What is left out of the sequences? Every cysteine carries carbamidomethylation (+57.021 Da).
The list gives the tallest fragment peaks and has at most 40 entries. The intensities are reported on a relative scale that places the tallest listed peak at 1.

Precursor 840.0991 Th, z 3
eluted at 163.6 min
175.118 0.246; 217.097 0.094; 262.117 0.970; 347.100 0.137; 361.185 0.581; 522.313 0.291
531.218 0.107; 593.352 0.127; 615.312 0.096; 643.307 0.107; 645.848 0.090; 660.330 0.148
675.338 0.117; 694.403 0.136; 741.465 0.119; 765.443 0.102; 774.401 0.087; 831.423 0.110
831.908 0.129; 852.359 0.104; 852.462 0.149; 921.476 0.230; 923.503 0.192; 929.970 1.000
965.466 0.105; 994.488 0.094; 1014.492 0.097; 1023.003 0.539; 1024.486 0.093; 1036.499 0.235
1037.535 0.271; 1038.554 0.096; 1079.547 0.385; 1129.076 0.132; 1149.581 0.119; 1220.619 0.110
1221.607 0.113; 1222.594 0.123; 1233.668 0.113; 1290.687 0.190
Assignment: FNVLGEPVDEQGPVNASATAPIHR
How sure: fairly confident
Mods: none
Monoisotopic mass: 2517.2612 Da
Mass error: +5.7 ppm
Neutral mass: 2517.275 Da
Residues whose order the peaks leave open: F1-N2, P7-V8, E10-Q11, P13-V14, P21-H23
Fragment assignments:
m/z 175.118: y1
m/z 262.117: b2
m/z 361.185: b3
m/z 522.313: y4
m/z 593.352: y5
m/z 643.307: b6-NH3
m/z 645.848: y13++
m/z 660.330: b6
m/z 694.403: y6
m/z 765.443: y7
m/z 774.401: y15++
m/z 831.908: y16++
m/z 852.462: y8
m/z 923.503: y9
m/z 929.970: y18++
m/z 994.488: y19++
m/z 1014.492: y20-NH3++
m/z 1023.003: y20++
m/z 1037.535: y10
m/z 1079.547: y21++
m/z 1129.076: y22++
m/z 1233.668: y12
m/z 1290.687: y13

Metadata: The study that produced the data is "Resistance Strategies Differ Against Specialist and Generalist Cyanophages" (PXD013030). The sample: organism: Synechococcus; treatment: cyanophage infection. Peptides were produced with trypsin as the protease. Spectra from Q Exactive, fragmentation method HCD.